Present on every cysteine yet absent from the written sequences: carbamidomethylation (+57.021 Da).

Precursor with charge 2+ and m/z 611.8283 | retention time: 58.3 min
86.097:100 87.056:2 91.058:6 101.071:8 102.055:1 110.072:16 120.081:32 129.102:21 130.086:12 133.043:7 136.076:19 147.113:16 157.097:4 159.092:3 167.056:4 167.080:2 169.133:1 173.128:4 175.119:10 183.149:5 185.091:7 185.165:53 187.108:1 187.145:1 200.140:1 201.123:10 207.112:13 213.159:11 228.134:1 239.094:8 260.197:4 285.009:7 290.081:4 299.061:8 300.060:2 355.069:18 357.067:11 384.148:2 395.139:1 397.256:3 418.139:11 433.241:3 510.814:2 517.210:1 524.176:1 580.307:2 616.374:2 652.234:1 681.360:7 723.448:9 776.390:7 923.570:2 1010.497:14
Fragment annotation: 86.097: imm. L/I, 101.071: imm. Q, 102.055: imm. E, 120.081: imm. F, 129.102: y_1-18, 130.086: y_1-17, 133.043: imm. C(cam), 147.113: y_1, 185.165: a_2, 187.108: internal-VS, 200.140: internal-QV-28, 213.159: b_2, 228.134: internal-QV, 260.197: y_2, 290.081: internal-CE, 395.139: internal-SFC, 418.139: internal-CEQ, 517.210: internal-CEQV, 776.390: y_6, 1010.497: y_8
Best match: LVSFCEQVLK (confident, 99%)
PTMs: only the fixed ones
Elemental formula: C55H91N13O16S
Calculated mass: 1221.6427 Da
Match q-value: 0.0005
Precursor neutral mass: 1221.642 Da
Order taken from the database: L1-V2, S3-F4, C5-V8

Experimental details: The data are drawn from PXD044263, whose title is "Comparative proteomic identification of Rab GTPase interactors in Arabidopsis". The material is from Arabidopsis thaliana. Conditions of this sample: strain: Col-0; material: roots; treatment: naphthyl acetic acid; dose: 5 µM; time: 3 days after treatment (17 days growth); medium: 0.3x Murashige and Skoog, 1% sucrose, liquid; extract: anti-GFP co-immunoprecipitation of crosslinked microsomes. Digestion enzyme: trypsin. The instrument in this experiment was Q Exactive.